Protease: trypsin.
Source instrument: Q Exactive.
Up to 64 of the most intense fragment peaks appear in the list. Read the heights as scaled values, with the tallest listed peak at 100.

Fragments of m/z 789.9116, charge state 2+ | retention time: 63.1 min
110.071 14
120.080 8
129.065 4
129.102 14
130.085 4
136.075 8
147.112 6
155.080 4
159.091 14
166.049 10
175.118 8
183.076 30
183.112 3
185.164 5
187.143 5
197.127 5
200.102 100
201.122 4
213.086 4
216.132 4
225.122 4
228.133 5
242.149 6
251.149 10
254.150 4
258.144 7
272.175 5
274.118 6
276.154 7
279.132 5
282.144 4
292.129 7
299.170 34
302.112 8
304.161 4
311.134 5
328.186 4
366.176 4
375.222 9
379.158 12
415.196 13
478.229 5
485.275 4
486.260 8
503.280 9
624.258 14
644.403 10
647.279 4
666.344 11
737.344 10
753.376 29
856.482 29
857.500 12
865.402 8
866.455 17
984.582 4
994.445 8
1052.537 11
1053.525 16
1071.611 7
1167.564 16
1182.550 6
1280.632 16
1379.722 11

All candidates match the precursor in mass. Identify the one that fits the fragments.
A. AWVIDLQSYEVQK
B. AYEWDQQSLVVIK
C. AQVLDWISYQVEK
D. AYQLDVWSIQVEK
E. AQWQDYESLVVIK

AQVLDWISYQVEK, choice C.

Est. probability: 99%
Identified fragments:
y1-H2O	129.102
y1-NH3	130.085
imm. Y	136.075
y1	147.112
imm. W	159.091
b2-NH3	183.076
internal-IS-H2O	183.112
b2	200.102
internal-IS	201.122
internal-QV	228.133
y2-H2O	258.144
internal-DW-CO	274.118
y2	276.154
b3-NH3	282.144
internal-YQ	292.129
b3	299.170
internal-DW	302.112
internal-VLD	328.186
y3	375.222
internal-SYQ	379.158
internal-LDW	415.196
internal-SYQV	478.229
y4-H2O	485.275
y4	503.280
y5	666.344
y6	753.376
y7	866.455
y8	1052.537
y9	1167.564
y11	1379.722